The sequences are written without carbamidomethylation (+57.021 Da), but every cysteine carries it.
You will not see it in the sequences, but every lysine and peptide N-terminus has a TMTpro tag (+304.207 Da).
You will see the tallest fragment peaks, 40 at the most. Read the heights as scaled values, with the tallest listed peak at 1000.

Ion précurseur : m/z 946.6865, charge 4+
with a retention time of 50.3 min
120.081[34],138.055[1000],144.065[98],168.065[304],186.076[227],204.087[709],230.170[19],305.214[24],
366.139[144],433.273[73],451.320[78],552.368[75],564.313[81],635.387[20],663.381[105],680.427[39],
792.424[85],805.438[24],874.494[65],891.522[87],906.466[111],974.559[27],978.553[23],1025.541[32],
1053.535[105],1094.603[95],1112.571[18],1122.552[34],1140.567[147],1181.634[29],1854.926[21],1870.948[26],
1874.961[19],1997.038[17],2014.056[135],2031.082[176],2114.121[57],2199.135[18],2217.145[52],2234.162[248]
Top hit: QMVENFSPNQTK, glycosylated (about 1753 Da of glycan, composition uncertain) - 90%
Ion assignments:
120.081,immonium F
138.055,ox HexNAc fragment
144.065,ox HexNAc fragment
168.065,ox HexNAc-2H2O
186.076,ox HexNAc-H2O
204.087,ox HexNAc
305.214,cleaved tag
366.139,ox HexHexNAc
433.273,b1
451.320,y1
552.368,y2
564.313,b2
635.387,a3
663.381,b3
680.427,y3
792.424,b4
874.494,y5-17
891.522,y5
906.466,b5
978.553,y6
1025.541,a6
1053.535,b6
1112.571,a7
1122.552,b7-18
1140.567,b7
2031.082,Y0
2234.162,Y1

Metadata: Origin (species): Rattus norvegicus. The protease here was trypsin. Tandem mass spectra were obtained on Q Exactive HF.